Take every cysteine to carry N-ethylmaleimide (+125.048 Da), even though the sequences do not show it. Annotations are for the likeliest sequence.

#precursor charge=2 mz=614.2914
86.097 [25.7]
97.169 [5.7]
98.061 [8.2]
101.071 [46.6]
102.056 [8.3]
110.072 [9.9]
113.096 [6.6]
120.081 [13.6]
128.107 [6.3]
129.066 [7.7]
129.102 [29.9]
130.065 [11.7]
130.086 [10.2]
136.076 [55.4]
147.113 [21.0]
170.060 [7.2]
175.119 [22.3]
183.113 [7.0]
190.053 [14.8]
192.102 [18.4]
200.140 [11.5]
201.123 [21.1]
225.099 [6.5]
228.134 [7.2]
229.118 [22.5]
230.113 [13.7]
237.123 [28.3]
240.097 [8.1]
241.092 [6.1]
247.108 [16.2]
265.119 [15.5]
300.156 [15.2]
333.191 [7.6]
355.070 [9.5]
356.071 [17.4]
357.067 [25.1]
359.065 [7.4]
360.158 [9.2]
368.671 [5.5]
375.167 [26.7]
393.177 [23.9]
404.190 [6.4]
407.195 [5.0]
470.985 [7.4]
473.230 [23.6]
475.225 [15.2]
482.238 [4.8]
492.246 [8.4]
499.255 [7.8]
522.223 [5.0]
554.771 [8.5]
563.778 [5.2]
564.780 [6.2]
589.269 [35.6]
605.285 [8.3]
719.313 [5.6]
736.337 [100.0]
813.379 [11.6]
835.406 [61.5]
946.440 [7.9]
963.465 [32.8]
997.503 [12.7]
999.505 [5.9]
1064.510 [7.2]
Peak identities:
101.071	imm Q
120.081	imm F
136.076	imm Y
175.119	y1
200.140	internal QV-CO
228.134	internal QV
230.113	internal TQ
237.123	a2
247.108	b2-H2O
265.119	b2
360.158	y6-NH3^2
368.671	y6^2
375.167	b3-H2O
393.177	b3
404.190	y3
473.230	y8-H2O^2
475.225	y4
482.238	y8^2
492.246	b4
589.269	y5
605.285	precursor-H2O^2
719.313	y6-NH3
736.337	y6
835.406	y7
946.440	y8-NH3
963.465	y8
1064.510	y9
Peptide matches:
* YTQVFNANDR, probability 0.99
Mass error: +0.2 ppm | Share of listed intensity explained: 59% | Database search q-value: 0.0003 | Protein match: Dynamin associated protein 160, isoform D (Dap160, M9ND00) | Protein positions: 195-204 | Measured neutral mass: 1226.568 Da | Order not fixed by the main ion series: N8-D9
Likely interfering peptide: VEAIYKDMEK (2+), giving y1 147.113, b2 229.118, b3 300.156, y3 407.195, y4 522.223, y6 813.379, y8 997.503

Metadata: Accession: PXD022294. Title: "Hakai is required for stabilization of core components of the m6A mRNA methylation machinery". Source organism: Drosophila melanogaster. Enzyme used for proteolysis: trypsin. The fragmentation method was HCD, and the measurements were made on Q Exactive Plus.